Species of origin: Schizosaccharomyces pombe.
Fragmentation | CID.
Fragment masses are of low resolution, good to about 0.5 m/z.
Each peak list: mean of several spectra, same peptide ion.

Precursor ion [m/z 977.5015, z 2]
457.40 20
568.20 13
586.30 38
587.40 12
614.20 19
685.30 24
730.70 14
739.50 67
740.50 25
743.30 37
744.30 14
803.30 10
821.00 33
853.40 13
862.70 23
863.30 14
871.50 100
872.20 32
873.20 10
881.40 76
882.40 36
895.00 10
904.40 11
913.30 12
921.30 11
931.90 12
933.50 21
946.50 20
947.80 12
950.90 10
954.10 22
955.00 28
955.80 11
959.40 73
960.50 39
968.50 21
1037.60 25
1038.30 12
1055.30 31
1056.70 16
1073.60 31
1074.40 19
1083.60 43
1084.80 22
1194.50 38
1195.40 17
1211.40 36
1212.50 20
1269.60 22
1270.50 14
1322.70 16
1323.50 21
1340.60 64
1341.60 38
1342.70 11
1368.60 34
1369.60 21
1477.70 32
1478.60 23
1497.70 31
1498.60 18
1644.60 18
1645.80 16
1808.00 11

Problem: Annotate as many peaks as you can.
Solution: 586.30 is y4, 685.30 is y5, 881.40 is y7, 1083.60 is y9, 1211.40 is y10, 1340.60 is y11, 1477.70 is y12, 739.50 is y12++, 821.00 is y13++, 614.20 is b5, 743.30 is b6, 1073.60 is b9, 1269.60 is b11, 1368.60 is b12, 1497.70 is b13, 904.40 is b15++, 568.20 is y4-H2O, 1322.70 is y11-H2O, 1323.50 is y11-NH3, 853.40 is b7-H2O, 871.50 is y14++ or b7, 968.50 is parent-H2O++, 587.40 is y4 13C, 744.30 is b6 13C, 882.40 is y7 13C, 1074.40 is b9 13C, 1212.50 is y10 13C, 1270.50 is b11 13C, 1341.60 is y11 13C, 1369.60 is b12 13C, 1478.60 is y12 13C, 1498.60 is b13 13C

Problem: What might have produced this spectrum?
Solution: LVTYHEQTTPVVEFYK
Confidence in the match: secure

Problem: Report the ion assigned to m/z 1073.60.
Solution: You are looking at b9 at m/z 1073.60, which corresponds to the first 9 residues (LVTYHEQTT), charge 1+.

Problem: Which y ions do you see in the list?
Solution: y4, y5, y7, y9, y10, y11, y12 and y13.